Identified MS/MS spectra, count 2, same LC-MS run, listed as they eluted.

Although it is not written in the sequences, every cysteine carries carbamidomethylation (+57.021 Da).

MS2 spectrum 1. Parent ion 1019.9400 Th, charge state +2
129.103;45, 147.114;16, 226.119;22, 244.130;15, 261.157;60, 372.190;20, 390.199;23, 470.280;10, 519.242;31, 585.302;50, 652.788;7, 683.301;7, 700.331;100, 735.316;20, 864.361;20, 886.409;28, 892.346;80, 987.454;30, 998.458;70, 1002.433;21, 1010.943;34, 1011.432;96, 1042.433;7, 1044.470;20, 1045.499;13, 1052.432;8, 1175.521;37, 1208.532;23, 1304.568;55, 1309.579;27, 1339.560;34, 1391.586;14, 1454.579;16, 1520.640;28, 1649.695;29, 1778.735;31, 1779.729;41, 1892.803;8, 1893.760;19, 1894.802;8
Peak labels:
* 147.114 = y1
* 261.157 = y2
* 390.199 = y3
* 519.242 = y4
* 735.316 = y6
* 864.361 = y7
* 1052.432 = y9
* 1339.560 = y11
* 1454.579 = y12
* 470.280 = b4
* 585.302 = b5
* 700.331 = b6
* 886.409 = b7
* 987.454 = b8
* 1044.470 = b9
* 1175.521 = b10
* 1304.568 = b11
* 652.788 = b11^2
* 1391.586 = b12
* 1520.640 = b13
* 1649.695 = b14
* 1778.735 = b15
* 129.103 = y1-18
* 244.130 = y2-17
* 372.190 = y3-18
* 683.301 = b6-17
* 1010.943 = precursor-18^2
* 1011.432 = precursor-17^2
* 1779.729 = b15 M+1
First choice: RLAEDDWTGMESEEENK
Reliability: 0.99
Molecular formula: C83H127N23O35S; From protein: Snurportin-1 (SNUPN, O95149); Order not shown by the fragments: R1-E4

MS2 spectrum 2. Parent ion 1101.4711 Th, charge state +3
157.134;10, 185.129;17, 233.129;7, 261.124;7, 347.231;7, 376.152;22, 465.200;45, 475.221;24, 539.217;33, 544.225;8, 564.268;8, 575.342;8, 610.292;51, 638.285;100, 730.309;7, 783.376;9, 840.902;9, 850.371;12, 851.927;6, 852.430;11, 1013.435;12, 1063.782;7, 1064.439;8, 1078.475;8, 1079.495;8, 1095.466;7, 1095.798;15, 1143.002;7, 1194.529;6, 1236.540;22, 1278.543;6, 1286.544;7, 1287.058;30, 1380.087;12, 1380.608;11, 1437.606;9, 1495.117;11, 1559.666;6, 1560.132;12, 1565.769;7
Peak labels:
* 347.231 = y3
* 575.342 = y5
* 1079.495 = y9
* 1194.529 = y10
* 783.376 = y13^2
* 840.902 = y14^2
* 1236.540 = y21^2
* 1287.058 = y22^2
* 1380.087 = y23^2
* 1437.606 = y24^2
* 1495.117 = y25^2
* 185.129 = b2
* 544.225 = b5
* 730.309 = b6
* 1278.543 = y22-17^2
* 157.134 = a2
* 1095.466 = precursor-18^3
* 1095.798 = precursor-17^3
First choice: LAEDDWTGMESEEEN(deam)KKDDEEMDIDTVK
Reliability: 0.90
Molecular formula: C135H208N32O60S2; From protein: Snurportin-1 (SNUPN, O95149); Order not shown by the fragments: L1-A2, G8-E14, K16-D18, E20-D23, I24-D25, T26-K28

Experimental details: Sample organism: Homo sapiens. Digest: trypsin. Which fragmentation method? HCD.